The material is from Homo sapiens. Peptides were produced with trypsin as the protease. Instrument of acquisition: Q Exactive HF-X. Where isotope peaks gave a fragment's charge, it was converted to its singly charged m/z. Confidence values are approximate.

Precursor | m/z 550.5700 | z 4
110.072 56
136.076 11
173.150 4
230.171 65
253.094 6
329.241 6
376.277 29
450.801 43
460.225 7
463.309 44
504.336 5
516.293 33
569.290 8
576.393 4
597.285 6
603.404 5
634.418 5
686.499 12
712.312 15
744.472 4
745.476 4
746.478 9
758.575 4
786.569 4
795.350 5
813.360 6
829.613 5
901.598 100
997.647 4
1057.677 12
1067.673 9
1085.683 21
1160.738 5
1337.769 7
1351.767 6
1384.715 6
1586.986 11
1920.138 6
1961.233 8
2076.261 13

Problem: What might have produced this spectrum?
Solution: [TMT6plex]-DDHDTVDK[TMT6plex]IVVQK[TMT6plex]
Reliability: 0.99

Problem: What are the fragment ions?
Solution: whole tag = 230.171, immonium H = 110.072, y1 = 376.277, b4 = 712.312, a3 = 569.290, b2 = 460.225, b8 = 1384.715, b3 = 597.285, b5 = 813.360, y2 = 504.336, y3 = 603.404, b5-H2O = 795.350

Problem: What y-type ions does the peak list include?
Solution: y1, y2 and y3.